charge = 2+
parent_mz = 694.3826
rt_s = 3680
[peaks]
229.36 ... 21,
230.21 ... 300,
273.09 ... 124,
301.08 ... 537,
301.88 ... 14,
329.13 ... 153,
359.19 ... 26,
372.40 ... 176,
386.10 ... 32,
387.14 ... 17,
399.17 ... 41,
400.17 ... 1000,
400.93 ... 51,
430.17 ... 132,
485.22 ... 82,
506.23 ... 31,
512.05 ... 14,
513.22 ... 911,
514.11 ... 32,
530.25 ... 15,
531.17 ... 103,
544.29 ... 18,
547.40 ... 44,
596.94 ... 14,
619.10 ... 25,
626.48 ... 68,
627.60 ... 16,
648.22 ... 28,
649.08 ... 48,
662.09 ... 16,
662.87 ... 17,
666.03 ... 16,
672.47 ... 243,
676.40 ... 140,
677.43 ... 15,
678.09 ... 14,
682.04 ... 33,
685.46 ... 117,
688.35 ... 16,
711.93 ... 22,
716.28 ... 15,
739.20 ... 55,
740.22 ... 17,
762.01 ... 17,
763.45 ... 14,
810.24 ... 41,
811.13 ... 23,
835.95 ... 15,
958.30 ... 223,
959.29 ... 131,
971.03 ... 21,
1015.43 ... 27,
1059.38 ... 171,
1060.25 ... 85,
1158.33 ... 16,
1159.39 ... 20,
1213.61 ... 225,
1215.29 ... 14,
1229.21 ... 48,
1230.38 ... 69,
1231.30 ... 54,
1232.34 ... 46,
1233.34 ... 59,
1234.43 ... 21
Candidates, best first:
1. [TMT6plex]-VTPVLAC[Carbamidomethyl]QDR (prob. 99%)
PTMs: a TMT 6/10/11-plex tag on the N-terminus and carbamidomethylation on C7
Elemental formula: C56[13C]4H103N16[15N]O18S
Bond coverage: 6 of 9
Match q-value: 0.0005
Measured neutral mass: 1386.751 Da
Residues the ladder does not order: P3-V4, C7-D9
Assigned peaks: y2-17 (273.09) | a1 (301.08) | b1 (329.13) | y3-18 (400.17) | b2 (430.17) | b4 (626.48) | b4 iso1 (627.60) | y5 (649.08) | precursor-18^2+ (685.46) | b5 (739.20) | b5 iso1 (740.22) | b6 (810.24) | b6 iso1 (811.13) | y8 (958.30) | y8 iso1 (959.29) | y9 (1059.38) | y9 iso1 (1060.25) | b9 (1213.61)

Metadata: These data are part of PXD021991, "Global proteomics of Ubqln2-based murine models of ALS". Species in the dataset: Homo sapiens and Mus musculus. Sample conditions: material: hippocampus; tmt channels: Ubqln2 knockout and wild type littermates mixed; method: TMT10-plex SPS-MS3, Orbitrap Fusion; fraction: 6. Cleavage enzyme: trypsin. The fragments were produced by CID. Fragment masses are of low resolution, good to about 0.5 m/z.